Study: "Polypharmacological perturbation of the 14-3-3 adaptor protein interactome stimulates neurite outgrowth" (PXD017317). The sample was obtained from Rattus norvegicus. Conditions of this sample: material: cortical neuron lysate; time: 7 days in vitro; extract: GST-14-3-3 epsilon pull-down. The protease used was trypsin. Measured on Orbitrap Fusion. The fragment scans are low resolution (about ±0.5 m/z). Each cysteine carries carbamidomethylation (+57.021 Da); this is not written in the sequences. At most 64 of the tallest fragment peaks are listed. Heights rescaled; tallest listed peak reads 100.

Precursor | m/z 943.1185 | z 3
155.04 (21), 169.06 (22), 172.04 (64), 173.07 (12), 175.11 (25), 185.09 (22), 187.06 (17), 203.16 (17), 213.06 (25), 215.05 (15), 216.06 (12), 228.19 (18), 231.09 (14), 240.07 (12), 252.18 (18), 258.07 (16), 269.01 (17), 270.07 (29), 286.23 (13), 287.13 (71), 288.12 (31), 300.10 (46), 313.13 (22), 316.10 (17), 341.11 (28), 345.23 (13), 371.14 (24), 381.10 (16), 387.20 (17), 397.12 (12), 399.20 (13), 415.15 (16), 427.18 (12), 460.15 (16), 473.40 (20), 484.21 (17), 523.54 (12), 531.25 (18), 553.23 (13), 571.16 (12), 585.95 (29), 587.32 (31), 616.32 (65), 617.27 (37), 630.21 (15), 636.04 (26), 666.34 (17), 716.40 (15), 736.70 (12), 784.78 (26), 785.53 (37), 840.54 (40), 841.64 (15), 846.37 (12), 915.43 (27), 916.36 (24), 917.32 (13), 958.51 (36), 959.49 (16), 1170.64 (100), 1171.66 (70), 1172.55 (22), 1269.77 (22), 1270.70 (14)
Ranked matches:
#1 NGDVDSQEADVQPSDVPDNKESVILR selected as M+1 (70%)
#2 NGDVDSQ(+0.98)EADVQPSDVPDNKESVILR (10%)
Peaks accounted for, taking the likeliest candidate: [(175.11, "y1"), (587.32, "y5"), (716.40, "y6"), (958.51, "y8"), (1170.64, "y10"), (585.95, "y10(2+)"), (1269.77, "y11"), (736.70, "y13(2+)"), (784.78, "y14(2+)"), (172.04, "b2"), (287.13, "b3"), (155.04, "b2-NH3"), (269.01, "b3-H2O"), (270.07, "b3-NH3"), (571.16, "b6-NH3"), (959.49, "y8 iso1"), (1171.66, "y10 iso1")]